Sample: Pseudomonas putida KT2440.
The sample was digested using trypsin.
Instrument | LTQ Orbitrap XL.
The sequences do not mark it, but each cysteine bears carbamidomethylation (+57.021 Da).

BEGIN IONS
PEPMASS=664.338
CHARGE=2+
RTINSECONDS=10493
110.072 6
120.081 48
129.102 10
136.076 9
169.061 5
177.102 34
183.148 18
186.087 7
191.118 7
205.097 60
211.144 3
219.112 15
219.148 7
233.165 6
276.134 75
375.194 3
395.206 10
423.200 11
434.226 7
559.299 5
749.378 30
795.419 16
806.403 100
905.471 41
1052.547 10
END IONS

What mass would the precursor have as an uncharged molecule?
The m/z less the proton mass (1.00728), all multiplied by 2, is 1326.661 Da.

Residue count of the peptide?
13 residues long.

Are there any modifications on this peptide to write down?
No, nothing to report.

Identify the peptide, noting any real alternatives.
  GFAFVGPAFTDAK | confident, 99%

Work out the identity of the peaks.
immonium F = 120.081, y1-H2O = 129.102, a2 = 177.102, internal FA-CO = 191.118, b2 = 205.097, internal FA = 219.112, b3 = 276.134, y7++ = 375.194, a4 = 395.206, b4 = 423.200, y4 = 434.226, y7 = 749.378, y8 = 806.403, y9 = 905.471, y10 = 1052.547